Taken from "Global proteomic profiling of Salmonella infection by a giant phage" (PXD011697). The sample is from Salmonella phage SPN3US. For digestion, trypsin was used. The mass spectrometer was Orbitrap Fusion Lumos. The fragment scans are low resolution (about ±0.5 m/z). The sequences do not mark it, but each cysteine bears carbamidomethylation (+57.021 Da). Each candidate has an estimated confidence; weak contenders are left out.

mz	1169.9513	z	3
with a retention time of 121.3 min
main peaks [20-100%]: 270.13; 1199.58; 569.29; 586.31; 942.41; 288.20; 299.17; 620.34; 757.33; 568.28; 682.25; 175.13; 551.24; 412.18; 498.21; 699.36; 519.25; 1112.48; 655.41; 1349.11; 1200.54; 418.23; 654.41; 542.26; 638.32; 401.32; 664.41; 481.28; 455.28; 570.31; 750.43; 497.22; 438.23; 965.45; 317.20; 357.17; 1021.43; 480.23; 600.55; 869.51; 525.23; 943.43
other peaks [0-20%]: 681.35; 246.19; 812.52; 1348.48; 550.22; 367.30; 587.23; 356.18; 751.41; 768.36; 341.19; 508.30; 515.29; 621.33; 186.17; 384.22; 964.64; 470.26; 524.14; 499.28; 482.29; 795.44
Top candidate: SSLLNALLGLQNEILTNDVSNVSGLGQHTTTAAR (prob. 99%)
Modified residues: none
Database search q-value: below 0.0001
Neutral mass: 3506.832 Da
Order not fixed by the main ion series: S1-L3, L10-I14, L15-V19, S20-V22, G24-L25, G26-Q27
Peak annotations: {"270.13": "b3-H2O", "1199.58": "y12", "569.29": "b6-NH3", "586.31": "b6", "942.41": "y9", "288.20": "b3", "299.17": "y3-H2O", "620.34": "y6", "757.33": "y7", "568.28": "b6-H2O", "175.13": "y1", "498.21": "b5-NH3", "699.36": "b7", "519.25": "y5", "1112.48": "y11", "1349.11": "y26 2+", "1200.54": "y12 M+1", "418.23": "y4", "401.32": "b4", "570.31": "b6-NH3 M+1", "750.43": "y15 2+", "497.22": "b5-H2O", "965.45": "y19 2+ or b10-NH3", "317.20": "y3", "1021.43": "y20 2+", "600.55": "y12 2+", "869.51": "b9", "943.43": "y9 M+1", "681.35": "b7-H2O or y20 3+", "246.19": "y2", "812.52": "b8", "587.23": "b6 M+1", "515.29": "b5", "621.33": "y6 M+1", "499.28": "b5-NH3 M+1", "795.44": "b8-NH3"}